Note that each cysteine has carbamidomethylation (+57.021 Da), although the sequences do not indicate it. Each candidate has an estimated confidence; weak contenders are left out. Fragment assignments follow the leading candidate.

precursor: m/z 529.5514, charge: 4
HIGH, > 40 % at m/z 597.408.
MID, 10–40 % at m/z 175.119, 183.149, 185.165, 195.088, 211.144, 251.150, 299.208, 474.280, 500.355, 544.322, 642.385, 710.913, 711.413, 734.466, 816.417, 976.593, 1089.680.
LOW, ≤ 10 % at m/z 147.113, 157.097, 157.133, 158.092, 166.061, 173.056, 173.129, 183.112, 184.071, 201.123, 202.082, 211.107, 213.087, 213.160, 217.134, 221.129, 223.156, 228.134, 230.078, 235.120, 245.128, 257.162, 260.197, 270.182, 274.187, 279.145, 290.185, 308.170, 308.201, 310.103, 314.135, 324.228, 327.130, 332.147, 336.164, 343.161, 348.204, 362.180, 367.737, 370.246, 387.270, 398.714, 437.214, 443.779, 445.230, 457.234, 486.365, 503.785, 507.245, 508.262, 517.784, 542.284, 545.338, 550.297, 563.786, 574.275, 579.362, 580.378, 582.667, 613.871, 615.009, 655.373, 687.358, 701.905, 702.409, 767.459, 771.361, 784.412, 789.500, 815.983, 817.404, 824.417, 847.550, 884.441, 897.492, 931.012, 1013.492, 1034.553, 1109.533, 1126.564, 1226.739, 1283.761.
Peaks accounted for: 175.119 is y1 +R; 274.187 is y2 +V; 387.270 is y3 +L; 500.355 is y4 +L; 597.408 is y5 +P; 299.208 is y5 2+; 734.466 is y6 +H; 367.737 is y6 2+; 847.550 is y7 +L; 976.593 is y8 +E; 1089.680 is y9 +I; 545.338 is y9 2+; 1226.739 is y10 +H; 613.871 is y10 2+; 1283.761 is y11 +G; 642.385 is y11 2+; 710.913 is y12 2+ +H; 474.280 is y12 3+; 767.459 is y13 2+ +I; 815.983 is y14 2+ +P; 544.322 is y14 3+; 582.667 is y15 3+ +D; 445.230 is b8 2+; 158.092 is y1-NH3; 257.162 is y2-NH3; 370.246 is y3-NH3; 580.378 is y5-NH3; 701.905 is y12-H2O 2+; 183.149 is int. PI-CO; 185.165 is int. LV-CO; 195.088 is int. HG; 202.082 is int. ND-CO; 211.144 is int. PI; 213.087 is int. DP; 213.160 is int. LV; 223.156 is int. IH-CO; 228.134 is int. IN; 230.078 is int. ND; 235.120 is int. HP; 251.150 is int. IH; 308.170 is int. IHG; 324.228 is int. PLL; 327.130 is int. NDP; 332.147 is int. HGH; 343.161 is int. IND; 348.204 is int. PIH; 437.214 is int. GHIE; 542.284 is int. PIHGH; 702.409 is y12-H2O 2+ isotope; 711.413 is y12 2+ isotope
Match: (carb)-VINDPIHGHIELHPLLVR 0.99
Elemental formula: C96H155N29O25 | Calculated monoisotopic mass: 2114.1749 Da | Intensity explained: 71% | Source protein: Deoxynucleoside triphosphate triphosphohydrolase SAMHD1 (SAMHD1, Q9Y3Z3)

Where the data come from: The sample was sourced from Homo sapiens. Sample conditions: material: lung tissue; clinical group: lung squamous cell carcinoma tumor; method: label-free LC-MS/MS, Q Exactive, basic reversed-phase fractionation; fraction: bRPLC fraction 07. Proteins were subjected to digestion with trypsin. Dissociation method: HCD.